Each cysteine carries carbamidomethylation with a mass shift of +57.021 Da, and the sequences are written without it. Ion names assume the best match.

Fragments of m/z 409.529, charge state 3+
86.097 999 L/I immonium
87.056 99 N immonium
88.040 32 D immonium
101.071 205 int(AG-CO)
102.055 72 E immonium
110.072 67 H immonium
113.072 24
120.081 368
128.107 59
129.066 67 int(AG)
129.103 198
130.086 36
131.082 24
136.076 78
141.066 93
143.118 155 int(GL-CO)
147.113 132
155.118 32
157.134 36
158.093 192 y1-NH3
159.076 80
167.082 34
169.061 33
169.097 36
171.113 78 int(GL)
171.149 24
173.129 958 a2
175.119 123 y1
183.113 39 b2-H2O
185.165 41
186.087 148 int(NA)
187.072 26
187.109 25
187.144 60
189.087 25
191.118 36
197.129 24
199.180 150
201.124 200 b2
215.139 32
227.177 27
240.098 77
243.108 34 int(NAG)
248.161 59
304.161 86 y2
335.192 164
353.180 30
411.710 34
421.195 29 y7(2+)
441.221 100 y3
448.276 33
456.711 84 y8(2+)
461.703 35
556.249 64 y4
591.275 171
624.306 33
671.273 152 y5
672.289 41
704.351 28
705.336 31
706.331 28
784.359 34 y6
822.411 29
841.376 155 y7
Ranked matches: {"TVNAGLDDHER": "99%"}
Modified residues: none
Formula: C49H79N17O20
Calculated mass: 1225.5687 Da
Share of listed intensity explained: 62%
Bond coverage: 9 of 10
Residues the ladder does not order: T1-V2

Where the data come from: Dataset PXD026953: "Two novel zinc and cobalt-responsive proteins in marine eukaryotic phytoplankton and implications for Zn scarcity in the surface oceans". Experimental condition: organism: Thalassiosira pseudonana; strain: CCMP1335; material: whole cells; treatment: zinc added (no cobalt); time: log phase; medium: EDTA-buffered trace metal seawater medium. enzyme=trypsin. The mass spectrometer used for acquisition was Q Exactive.